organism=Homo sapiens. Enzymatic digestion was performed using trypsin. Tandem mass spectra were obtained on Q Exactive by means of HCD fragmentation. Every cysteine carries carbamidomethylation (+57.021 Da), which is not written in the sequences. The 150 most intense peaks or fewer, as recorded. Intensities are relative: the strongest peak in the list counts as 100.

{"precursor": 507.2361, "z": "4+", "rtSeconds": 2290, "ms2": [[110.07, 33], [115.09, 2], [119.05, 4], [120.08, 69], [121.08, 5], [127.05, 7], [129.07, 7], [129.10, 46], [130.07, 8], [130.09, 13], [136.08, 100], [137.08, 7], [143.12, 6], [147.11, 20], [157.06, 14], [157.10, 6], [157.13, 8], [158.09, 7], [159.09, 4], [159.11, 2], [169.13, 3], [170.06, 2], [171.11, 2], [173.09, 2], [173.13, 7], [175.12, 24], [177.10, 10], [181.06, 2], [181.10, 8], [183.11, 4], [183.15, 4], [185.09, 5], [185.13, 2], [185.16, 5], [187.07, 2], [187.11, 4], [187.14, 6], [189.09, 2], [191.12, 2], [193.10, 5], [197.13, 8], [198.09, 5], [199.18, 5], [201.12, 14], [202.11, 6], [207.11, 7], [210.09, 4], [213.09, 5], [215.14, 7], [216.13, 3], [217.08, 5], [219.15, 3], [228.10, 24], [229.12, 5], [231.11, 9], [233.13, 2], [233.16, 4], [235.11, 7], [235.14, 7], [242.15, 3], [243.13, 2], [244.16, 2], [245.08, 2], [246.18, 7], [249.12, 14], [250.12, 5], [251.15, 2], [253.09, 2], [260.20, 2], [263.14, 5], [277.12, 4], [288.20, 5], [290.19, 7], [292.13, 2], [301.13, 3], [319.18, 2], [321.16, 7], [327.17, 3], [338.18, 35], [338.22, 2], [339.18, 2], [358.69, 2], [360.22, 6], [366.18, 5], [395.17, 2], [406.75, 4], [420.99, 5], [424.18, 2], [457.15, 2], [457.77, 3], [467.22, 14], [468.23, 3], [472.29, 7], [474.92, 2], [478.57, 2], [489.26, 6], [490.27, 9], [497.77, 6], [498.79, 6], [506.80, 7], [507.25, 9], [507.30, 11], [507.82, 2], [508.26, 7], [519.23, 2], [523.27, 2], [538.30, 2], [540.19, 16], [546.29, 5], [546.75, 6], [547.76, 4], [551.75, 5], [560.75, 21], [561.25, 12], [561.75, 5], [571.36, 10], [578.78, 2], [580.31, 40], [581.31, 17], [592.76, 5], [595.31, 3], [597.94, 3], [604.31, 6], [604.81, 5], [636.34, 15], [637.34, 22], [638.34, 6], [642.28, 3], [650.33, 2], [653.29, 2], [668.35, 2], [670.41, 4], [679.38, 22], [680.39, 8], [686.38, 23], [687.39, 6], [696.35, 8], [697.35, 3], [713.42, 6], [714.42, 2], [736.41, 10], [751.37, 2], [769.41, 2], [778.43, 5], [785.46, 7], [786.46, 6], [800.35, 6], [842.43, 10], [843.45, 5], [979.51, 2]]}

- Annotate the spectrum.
  - 175.12: y1
- 338.18: y2
- 467.22: y3
- 580.31: y4
- 679.38: y5
- 842.43: y6
- 979.51: y7
- 327.17: y7³⁺
- 547.76: y8²⁺
- 604.31: y9²⁺
- 668.35: y10²⁺
- 474.92: y11³⁺
- 592.76: b10²⁺
- 158.09: y1-NH3
- 321.16: y2-NH3
- 595.31: y9-H2O²⁺
- 181.10: b2-CH4SO
- 540.19: b5-CH4SO
- 366.18: int(IDH)
- 457.15: int(PDED)
- 110.07: H immonium
- 136.08: Y immonium
- 137.08: Y immonium iso1
- 339.18: y2 iso1
- 468.23: y3 iso1
- 581.31: y4 iso1
- 604.81: y9²⁺ iso1
- 680.39: y5 iso1

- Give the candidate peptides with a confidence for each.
  M[Oxidation]PDEDSKIDHYVLEYR [confident]

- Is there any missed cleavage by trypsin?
  No cut occurred after K7, so the count is 1.

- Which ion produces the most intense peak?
  m/z 136.08 is labelled Y immonium, which refers to the immonium ion of tyrosine.

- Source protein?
  Fibronectin type III and SPRY domain-containing protein 1 (FSD1, Q9BTV5), residues 188 to 203.